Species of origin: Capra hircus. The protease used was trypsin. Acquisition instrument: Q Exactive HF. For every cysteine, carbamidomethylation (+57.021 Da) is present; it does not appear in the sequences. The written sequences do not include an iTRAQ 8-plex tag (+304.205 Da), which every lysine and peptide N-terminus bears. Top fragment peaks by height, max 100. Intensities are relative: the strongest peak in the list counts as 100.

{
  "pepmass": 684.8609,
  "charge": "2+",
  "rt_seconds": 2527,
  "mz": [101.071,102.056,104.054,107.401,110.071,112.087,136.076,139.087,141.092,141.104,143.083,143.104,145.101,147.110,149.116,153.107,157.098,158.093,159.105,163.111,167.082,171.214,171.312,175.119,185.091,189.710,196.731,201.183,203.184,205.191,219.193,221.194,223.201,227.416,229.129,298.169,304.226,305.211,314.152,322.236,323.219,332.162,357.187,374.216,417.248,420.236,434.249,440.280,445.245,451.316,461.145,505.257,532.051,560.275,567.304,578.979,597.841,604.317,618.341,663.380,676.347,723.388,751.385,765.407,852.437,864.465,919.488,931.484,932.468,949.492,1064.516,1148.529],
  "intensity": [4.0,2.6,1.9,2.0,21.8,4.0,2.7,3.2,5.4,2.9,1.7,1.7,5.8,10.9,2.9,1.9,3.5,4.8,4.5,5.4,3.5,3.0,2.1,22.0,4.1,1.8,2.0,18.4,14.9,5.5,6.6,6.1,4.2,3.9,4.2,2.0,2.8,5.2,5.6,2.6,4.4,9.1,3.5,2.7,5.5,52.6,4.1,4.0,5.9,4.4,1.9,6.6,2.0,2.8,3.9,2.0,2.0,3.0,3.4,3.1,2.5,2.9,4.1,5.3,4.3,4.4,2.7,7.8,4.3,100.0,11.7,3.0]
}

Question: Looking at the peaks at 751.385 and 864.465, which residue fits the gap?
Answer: Gap of 113.080 observed, consistent with residue mass 113.084 for leucine or isoleucine (L/I).

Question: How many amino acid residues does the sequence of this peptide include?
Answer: Number of residues: 10.

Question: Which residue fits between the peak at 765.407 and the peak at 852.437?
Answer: The residue mass of serine (S) is 87.032, which matches the gap of 87.030.

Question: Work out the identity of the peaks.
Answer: 104.054 imm(M); 112.087 imm(R-NH3); 143.083 internal AA; 157.098 internal PS-CO; 158.093 y1-NH3; 167.082 internal PS-H2O; 175.119 y1; 185.091 internal PS; 229.129 y2-NH3; 305.211 cleaved tag; 314.152 internal PSF-H2O; 332.162 internal PSF; 357.187 y4-NH3; 374.216 y4; 420.236 b1; 445.245 internal PSFL; 505.257 y5; 604.317 b3; 618.341 y6; 676.347 p-NH3^2+; 751.385 b4; 765.407 y7; 852.437 y8; 864.465 b5; 931.484 y9-H2O; 932.468 y9-NH3; 949.492 y9

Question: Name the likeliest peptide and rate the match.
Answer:
#1 DPSFLMGAAR	0.99

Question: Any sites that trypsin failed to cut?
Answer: There are none.

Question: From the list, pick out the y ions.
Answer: y1, y4, y5, y6, y7, y8 and y9.

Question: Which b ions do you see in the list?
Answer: b1, b3, b4 and b5.

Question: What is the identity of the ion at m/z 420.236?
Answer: That's b1 at m/z 420.236, in other words the first residue (D), charge 1+.